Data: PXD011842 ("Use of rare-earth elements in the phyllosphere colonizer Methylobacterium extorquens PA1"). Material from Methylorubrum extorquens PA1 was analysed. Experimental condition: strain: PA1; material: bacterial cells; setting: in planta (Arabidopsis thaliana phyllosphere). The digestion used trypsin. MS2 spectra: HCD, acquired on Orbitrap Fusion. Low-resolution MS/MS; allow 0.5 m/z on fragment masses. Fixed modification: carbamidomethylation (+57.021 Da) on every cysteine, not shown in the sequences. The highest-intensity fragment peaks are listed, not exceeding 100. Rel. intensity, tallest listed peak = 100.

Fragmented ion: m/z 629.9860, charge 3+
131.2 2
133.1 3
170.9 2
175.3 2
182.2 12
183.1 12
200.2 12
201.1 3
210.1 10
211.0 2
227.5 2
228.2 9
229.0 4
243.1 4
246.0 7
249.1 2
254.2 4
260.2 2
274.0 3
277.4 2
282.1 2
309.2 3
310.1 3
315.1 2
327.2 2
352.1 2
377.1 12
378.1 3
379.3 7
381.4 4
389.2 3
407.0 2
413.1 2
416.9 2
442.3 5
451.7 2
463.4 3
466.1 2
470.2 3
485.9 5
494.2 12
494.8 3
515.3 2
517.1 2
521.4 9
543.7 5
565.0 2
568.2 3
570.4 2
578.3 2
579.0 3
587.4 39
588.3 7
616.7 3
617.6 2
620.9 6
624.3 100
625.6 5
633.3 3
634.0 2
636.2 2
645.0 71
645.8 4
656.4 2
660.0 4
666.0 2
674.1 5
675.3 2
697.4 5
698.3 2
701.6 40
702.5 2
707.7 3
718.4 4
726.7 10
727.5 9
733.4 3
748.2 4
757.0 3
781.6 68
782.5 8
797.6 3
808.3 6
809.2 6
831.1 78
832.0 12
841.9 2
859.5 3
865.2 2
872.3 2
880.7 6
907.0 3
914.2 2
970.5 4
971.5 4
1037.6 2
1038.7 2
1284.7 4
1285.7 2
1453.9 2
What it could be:
* QVVCIDSVPERLDMAR - 0.99
Precursor error: +1.0 ppm | Explained intensity: 62% | Bond coverage: 9 of 15 | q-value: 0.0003 | Neutral mass: 1886.936 Da | Order not shown by the fragments: Q1-V2, P9-D13, A15-R16
Peak annotations:
mz,ion
246.0,y2
377.1,y3
494.2,y8++
543.7,y9++
587.4,y10++
645.0,y11++
701.6,y12++
781.6,y13++
521.4,y13+++
831.1,y14++
210.1,b2-H2O
309.2,b3-H2O
470.2,b4-NH3
200.2,a2
228.2,b2 or y2-H2O
624.3,p-H2O+++
378.1,y3 13C